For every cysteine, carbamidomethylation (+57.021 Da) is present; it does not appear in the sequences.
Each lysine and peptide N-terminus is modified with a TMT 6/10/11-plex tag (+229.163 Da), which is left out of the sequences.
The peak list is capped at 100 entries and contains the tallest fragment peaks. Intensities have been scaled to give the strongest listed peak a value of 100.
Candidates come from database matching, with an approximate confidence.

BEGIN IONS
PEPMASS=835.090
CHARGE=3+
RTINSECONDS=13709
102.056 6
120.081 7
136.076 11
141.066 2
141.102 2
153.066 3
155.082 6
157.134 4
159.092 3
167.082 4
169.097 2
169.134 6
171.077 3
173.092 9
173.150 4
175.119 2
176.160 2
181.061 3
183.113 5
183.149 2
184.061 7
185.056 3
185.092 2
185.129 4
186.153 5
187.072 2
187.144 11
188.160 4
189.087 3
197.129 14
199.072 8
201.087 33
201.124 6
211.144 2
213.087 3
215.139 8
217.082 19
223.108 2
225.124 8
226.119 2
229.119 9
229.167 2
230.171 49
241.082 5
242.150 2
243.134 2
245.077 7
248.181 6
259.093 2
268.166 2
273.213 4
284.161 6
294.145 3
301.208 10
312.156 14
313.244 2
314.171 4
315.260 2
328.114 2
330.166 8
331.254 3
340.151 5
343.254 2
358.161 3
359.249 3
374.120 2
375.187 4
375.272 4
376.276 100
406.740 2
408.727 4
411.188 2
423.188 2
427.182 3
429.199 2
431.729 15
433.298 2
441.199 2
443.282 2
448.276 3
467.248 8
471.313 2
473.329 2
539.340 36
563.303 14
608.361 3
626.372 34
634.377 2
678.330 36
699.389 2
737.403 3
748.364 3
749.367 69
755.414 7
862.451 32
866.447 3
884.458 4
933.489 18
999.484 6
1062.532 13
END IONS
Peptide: AFDDAIAELDTLDEESYK
Estimated confidence: confident
Lower-ranked matches: -
Mods: only the fixed ones | Matched intensity: 80% | Cleavages seen: 14 of 17 | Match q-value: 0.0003 | Neutral mass: 2502.248 Da | Residues whose order the peaks leave open: L9-L12
Peak annotations:
imm E 102.056
imm F 120.081
imm Y 136.076
int AI-28 157.134
int AE-28 173.092
int AI 185.129
int DA 187.072
int TL-28 187.144
int DT-28 189.087
int TL-18 197.129
int DT-18 199.072
int AE 201.087
int LD-28 201.124
int TL 215.139
int DT 217.082
int EL-18 225.124
int LD 229.119
whole tag 230.171
int EE-18 241.082
int EL 243.134
int DE 245.077
int EE 259.093
a1 273.213
b1 301.208
int LDT-18 312.156
int IAE 314.171
int LDT 330.166
int ELD-18 340.151
int ELD 358.161
y1-17 359.249
int DEE 374.120
y1 376.276
int AELD 429.199
b2 448.276
y2 539.340
b3 563.303
y3-18 608.361
y3 626.372
b4 678.330
y4-18 737.403
b5 749.367
y4 755.414
b6 862.451
y5-18 866.447
y5 884.458
b7 933.489
y6 999.484
b8 1062.532

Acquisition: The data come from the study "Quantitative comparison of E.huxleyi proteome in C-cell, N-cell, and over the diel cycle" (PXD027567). Sample source (organism): Emiliania huxleyi. The digestion used trypsin. Precursors were fragmented using HCD; instrument: Q Exactive HF.